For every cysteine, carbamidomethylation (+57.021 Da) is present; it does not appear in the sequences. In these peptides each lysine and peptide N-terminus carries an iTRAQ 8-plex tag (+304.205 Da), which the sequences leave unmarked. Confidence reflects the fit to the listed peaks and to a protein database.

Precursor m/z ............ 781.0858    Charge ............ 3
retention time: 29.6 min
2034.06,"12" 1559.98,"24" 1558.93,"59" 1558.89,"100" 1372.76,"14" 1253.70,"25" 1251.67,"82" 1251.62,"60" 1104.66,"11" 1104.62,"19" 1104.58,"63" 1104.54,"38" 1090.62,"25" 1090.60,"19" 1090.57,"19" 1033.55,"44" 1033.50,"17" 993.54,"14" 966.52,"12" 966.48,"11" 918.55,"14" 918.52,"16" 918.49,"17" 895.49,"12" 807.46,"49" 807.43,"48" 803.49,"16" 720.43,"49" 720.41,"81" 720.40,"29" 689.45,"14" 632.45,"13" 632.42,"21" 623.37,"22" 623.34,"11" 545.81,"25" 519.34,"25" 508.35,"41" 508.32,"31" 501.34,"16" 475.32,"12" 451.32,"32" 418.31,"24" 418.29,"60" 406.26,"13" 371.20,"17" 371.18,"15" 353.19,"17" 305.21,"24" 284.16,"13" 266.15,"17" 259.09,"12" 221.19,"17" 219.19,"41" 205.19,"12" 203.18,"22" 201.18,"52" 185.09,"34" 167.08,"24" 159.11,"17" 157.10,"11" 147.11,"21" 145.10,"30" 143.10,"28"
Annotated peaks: 266.15 (internal-PSV-H2O); 284.16 (internal-PSV); 305.21 (intact tag); 418.29 (b1); 451.32 (y1); 501.34 (b2-H2O); 508.35 (y2); 519.34 (b2); 545.81 (y8^2); 623.37 (y3); 632.42 (b3); 689.45 (b4); 720.41 (y4); 803.49 (b6); 807.46 (y5); 918.52 (b7); 993.54 (y7); 1033.55 (b8); 1090.60 (y8); 1104.58 (b9)
Proposed peptides:
- LTLGGGN(+0.98)N(+0.98)AFPSVSPDGK [99%]
PTMs: deamidation on N7 and deamidation on N8; Theoretical neutral mass: 2340.2423 Da; Precursor error: -2.9 ppm; Order not fixed by the main ion series: S12-V13

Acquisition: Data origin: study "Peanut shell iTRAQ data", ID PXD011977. The origin of the sample is Arachis hypogaea. Sample details: run type: fraction series; material: shell; extract: high-pH reversed-phase peptide fraction; itraq channels: mixed treatment conditions. Proteolysis: trypsin. Tandem mass spectra were obtained on TripleTOF 5600.